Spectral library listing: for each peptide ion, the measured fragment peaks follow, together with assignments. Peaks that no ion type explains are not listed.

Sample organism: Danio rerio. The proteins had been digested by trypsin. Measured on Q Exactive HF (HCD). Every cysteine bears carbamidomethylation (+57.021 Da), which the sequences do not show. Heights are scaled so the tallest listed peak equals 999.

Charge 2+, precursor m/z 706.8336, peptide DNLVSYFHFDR
    110.072 / 101 = Imm-H
    120.081 / 255 = Imm-F
    136.076 / 120 = Imm-Y
    175.120 / 195 = y1
    185.165 / 57 = internal LV-28
    202.082 / 66 = a2
    212.067 / 68 = b2-18
    213.051 / 46 = b2-17
    213.161 / 32 = internal LV
    228.134 / 42 = internal NL
    230.078 / 913 = b2
    290.147 / 46 = y2
    315.167 / 126 = a3
    343.162 / 403 = b3
    437.216 / 92 = y3
    442.231 / 30 = b4
    486.223 / 63 = y7^2
    535.756 / 63 = y8^2
    574.273 / 159 = y4
    592.298 / 29 = y9^2
    721.344 / 182 = y5
    884.408 / 241 = y6
    971.440 / 999 = y7
    1070.509 / 419 = y8
    1183.583 / 66 = y9
ID confidence: 99%

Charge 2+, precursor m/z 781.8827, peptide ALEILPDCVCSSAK
    129.102 / 88 = y1-18
    147.112 / 97 = y1
    157.134 / 176 = a2
    185.129 / 247 = b2
    215.139 / 90 = internal LE-28
    227.175 / 31 = internal IL
    243.134 / 105 = internal LE
    314.171 / 530 = b3
    356.217 / 78 = internal LEI
    399.259 / 52 = a4
    427.255 / 331 = b4
    512.216 / 73 = y9^2
    540.334 / 37 = b5
    552.240 / 75 = y5
    811.343 / 86 = y7
    1023.428 / 999 = y9
    1136.506 / 253 = y10
ID confidence: 99%

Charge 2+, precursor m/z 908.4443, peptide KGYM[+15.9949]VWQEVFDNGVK
    120.082 / 170 = Imm-F
    129.103 / 400 = y1-18
    130.087 / 212 = y1-17
    136.076 / 187 = Imm-Y
    147.113 / 406 = y1
    159.092 / 105 = Imm-W
    246.182 / 91 = y2
    303.202 / 243 = y3
    349.189 / 95 = b3
    368.126 / 80 = internal GYM[+15.9949]
    417.246 / 309 = y4
    432.224 / 200 = b4-64
    531.295 / 143 = b5-64
    532.278 / 137 = y5
    567.293 / 141 = a5
    595.292 / 102 = b5
    679.343 / 202 = y6
    717.370 / 96 = b6-64
    778.411 / 110 = y7
    781.369 / 104 = b6
    785.855 / 99 = b13^2
    786.360 / 111 = b13^2 isotope
    876.444 / 797 = prec-64^2
    876.942 / 999 = prec-64^2 isotope
    1018.487 / 102 = y9-17
    1035.513 / 165 = y9
    1038.471 / 124 = b8
    1073.547 / 119 = b9-64
    1137.539 / 159 = b9
    1221.595 / 425 = y10
    1284.609 / 79 = b10
    1320.651 / 116 = y11
    1335.637 / 95 = b11-64
    1399.631 / 145 = b11
ID confidence: 99%

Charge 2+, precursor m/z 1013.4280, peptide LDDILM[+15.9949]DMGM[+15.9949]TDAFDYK
    120.081 / 118 = Imm-F
    129.103 / 162 = y1-18
    130.087 / 62 = y1-17
    136.076 / 182 = Imm-Y
    147.113 / 175 = y1
    199.180 / 60 = internal IL-28
    201.124 / 170 = a2
    227.176 / 65 = internal IL
    229.118 / 201 = b2
    261.127 / 93 = internal LM[+15.9949]
    310.177 / 323 = y2
    342.204 / 64 = internal DIL
    344.146 / 999 = b3
    376.154 / 104 = internal LM[+15.9949]D
    425.204 / 204 = y3
    429.235 / 340 = a4
    457.229 / 363 = b4
    489.238 / 60 = internal DILM[+15.9949]
    570.312 / 84 = b5
    572.274 / 163 = y4
    643.306 / 209 = y5
    653.350 / 76 = b6-64
    758.336 / 119 = y6
    832.364 / 78 = b7
    859.385 / 163 = y7
    999.445 / 187 = y9-64
    1063.442 / 300 = y9
    1130.488 / 101 = y10-64
    1194.470 / 141 = y10
    1245.515 / 168 = y11-64
    1309.508 / 282 = y11
    1456.542 / 198 = y12
    1505.631 / 157 = y13-64
    1569.621 / 108 = y13
ID confidence: 98%

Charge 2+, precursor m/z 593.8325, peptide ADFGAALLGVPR
    120.081 / 999 = Imm-F
    175.119 / 264 = y1
    270.180 / 62 = internal LGV
    272.172 / 189 = y2
    428.263 / 263 = y4
    541.347 / 175 = y5
    549.314 / 64 = y11-18^2
    654.431 / 139 = y6
    725.466 / 293 = y7
    796.501 / 123 = y8
    853.522 / 283 = y9
ID confidence: 99%